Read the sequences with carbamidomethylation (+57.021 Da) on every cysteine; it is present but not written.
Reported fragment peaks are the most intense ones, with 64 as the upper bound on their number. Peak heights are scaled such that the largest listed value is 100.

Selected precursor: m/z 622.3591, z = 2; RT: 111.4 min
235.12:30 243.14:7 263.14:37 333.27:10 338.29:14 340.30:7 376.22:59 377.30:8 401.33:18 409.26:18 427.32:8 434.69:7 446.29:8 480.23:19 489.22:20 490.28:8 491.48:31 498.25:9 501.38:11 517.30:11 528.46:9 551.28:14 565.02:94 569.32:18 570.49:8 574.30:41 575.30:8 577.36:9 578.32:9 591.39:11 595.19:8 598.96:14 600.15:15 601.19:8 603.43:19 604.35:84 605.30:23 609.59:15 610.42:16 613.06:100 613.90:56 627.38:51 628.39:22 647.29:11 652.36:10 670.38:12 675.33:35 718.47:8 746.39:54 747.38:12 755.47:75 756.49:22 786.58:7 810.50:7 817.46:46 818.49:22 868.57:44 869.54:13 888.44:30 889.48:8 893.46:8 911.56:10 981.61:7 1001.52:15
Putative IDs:
* ELLAAATGAIWK - 90%
Formula: C58H94N14O16 | Calculated mass: 1242.6972 Da | Intensity explained: 39% | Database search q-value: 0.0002
Peak labels:
235.12 30 unknown
243.14 7 b2+
263.14 37 unknown
333.27 10 y2+
338.29 14 y6++ or b3-H2O+
340.30 7 unknown
376.22 59 unknown
377.30 8 unknown
401.33 18 unknown
409.26 18 b4-H2O+
427.32 8 b4+
434.69 7 unknown
446.29 8 y3+
480.23 19 b5-H2O+
489.22 20 unknown
490.28 8 unknown
491.48 31 unknown
498.25 9 b5+
501.38 11 y10++
517.30 11 y4+
528.46 9 unknown
551.28 14 b6-H2O+
565.02 94 unknown
569.32 18 b6+
570.49 8 b6+ 13C
574.30 41 y5+
575.30 8 y5+ 13C
577.36 9 unknown
578.32 9 unknown
591.39 11 unknown
595.19 8 unknown
598.96 14 unknown
600.15 15 unknown
601.19 8 unknown
603.43 19 unknown
604.35 84 unknown
605.30 23 unknown
609.59 15 unknown
610.42 16 unknown
613.06 100 prec-H2O++
613.90 56 unknown
627.38 51 unknown
628.39 22 unknown
647.29 11 unknown
652.36 10 b7-H2O+
670.38 12 b7+
675.33 35 y6+
718.47 8 unknown
746.39 54 y7+
747.38 12 y7+ 13C
755.47 75 unknown
756.49 22 unknown
786.58 7 unknown
810.50 7 unknown
817.46 46 y8+
818.49 22 y8+ 13C
868.57 44 unknown
869.54 13 unknown
888.44 30 y9+
889.48 8 y9+ 13C
893.46 8 b10-H2O+
911.56 10 b10+
981.61 7 unknown
1001.52 15 y10+

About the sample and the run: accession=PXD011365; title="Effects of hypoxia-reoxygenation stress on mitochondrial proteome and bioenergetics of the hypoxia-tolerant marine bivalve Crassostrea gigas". Taxonomy: Magallana gigas. Sample details: material: gill mitochondria; extract: phosphoprotein-enriched mitochondrial proteins. Protease used: trypsin. Tandem mass spectra were obtained by CID. Expect fragment mass errors of up to 0.5 m/z.